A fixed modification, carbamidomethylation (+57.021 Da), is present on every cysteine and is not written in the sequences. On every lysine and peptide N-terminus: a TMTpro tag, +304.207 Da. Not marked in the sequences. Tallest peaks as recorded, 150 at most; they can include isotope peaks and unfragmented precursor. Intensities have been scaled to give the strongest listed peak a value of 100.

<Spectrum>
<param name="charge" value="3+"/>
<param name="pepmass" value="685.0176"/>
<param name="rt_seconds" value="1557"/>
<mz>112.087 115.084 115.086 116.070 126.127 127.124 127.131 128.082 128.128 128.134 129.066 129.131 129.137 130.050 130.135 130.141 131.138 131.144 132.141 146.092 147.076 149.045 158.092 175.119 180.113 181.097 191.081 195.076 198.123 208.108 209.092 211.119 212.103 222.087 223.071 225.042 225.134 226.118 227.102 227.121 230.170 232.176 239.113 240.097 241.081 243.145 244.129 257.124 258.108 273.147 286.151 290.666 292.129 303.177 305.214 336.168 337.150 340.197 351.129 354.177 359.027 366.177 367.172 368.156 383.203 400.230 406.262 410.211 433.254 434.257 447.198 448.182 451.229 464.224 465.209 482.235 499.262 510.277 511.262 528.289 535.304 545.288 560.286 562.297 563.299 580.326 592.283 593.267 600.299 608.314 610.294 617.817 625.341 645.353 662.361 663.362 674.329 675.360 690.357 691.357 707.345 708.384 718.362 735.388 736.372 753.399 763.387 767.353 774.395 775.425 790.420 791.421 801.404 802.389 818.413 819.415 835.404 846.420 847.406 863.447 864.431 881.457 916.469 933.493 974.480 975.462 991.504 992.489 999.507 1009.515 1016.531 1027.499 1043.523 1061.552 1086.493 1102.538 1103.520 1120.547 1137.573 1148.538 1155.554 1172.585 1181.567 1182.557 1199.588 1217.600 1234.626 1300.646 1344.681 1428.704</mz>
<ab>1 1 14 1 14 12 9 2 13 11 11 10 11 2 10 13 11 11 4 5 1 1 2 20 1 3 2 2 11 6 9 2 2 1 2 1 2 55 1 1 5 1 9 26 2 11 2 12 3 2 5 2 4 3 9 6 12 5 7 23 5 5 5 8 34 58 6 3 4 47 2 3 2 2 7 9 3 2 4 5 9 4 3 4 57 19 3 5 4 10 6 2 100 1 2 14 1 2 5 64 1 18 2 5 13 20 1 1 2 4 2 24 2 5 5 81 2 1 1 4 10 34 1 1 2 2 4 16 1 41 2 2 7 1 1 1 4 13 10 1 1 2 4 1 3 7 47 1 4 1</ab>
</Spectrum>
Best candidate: EEQQPQQQQPQPQR
Assignment confidence: very strong
Modifications: only the fixed ones; Calculated monoisotopic mass: 2052.0309 Da; Precursor error: +0.0 ppm; Explained intensity: 77%; Bond coverage: 13 of 13; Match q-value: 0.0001; Source protein: Double-strand-break repair protein rad21 homolog (Rad21, Q61550); Species: Mus musculus; Precursor neutral mass: 2052.031 Da; Residues whose order the peaks leave open: none
Assigned peaks: y5 at 625.341, b4 at 819.415, b3 at 691.357, y3 at 400.230, b2 at 563.299, internal QP at 226.118, y10 at 1234.626, b1 at 434.257, y8 at 1009.515, y3-NH3 at 383.203, y7 at 881.457, internal EQ-H2O at 240.097, a4 at 791.421, internal QQP at 354.177, y6 at 753.399, y1 at 175.119, y8-NH3 at 992.489, a3 at 663.362, reporter ion at 126.127, reporter ion at 130.141, y9-NH3 at 1120.547, reporter ion at 128.128, y6-NH3 at 736.372, internal QQ at 257.124, reporter ion at 127.124, reporter ion at 131.144, reporter ion at 128.134, reporter ion at 131.138, internal QP-CO at 198.123, reporter ion at 129.137, y5-NH3 at 608.314, y9 at 1137.573, reporter ion at 130.135, reporter ion at 129.131, y7-NH3 at 864.431, reporter ion at 127.131, cleaved tag at 305.214, internal QQPQ at 482.235, a2 at 535.304, y10-NH3 at 1217.600, internal PQQQQ at 610.294, a1 at 406.262, y4 at 528.289, b4-NH3 at 802.389, y2-NH3 at 286.151, reporter ion at 132.141, y4-NH3 at 511.262, b2-H2O at 545.288, y2 at 303.177, internal EQ at 258.108, y4-H2O at 510.277, b4-H2O at 801.404, internal QPQP at 451.229, b7 at 1172.585, y10^2 at 617.817, b6-NH3 at 1027.499, y1-NH3 at 158.092, internal PQQQQP at 707.345, internal QP isotope at 227.121, b8 at 1300.646, b9 at 1428.704, b3-NH3 at 674.329, R-NH3 immonium at 112.087, b5 at 916.469, b7-NH3 at 1155.554

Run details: The sample comes from Mus musculus. Experimental condition: material: chondrocytes; extract: total protein (unenriched); fraction: 04. The proteins underwent trypsin digestion. Mass spectrometer: Orbitrap Fusion Lumos.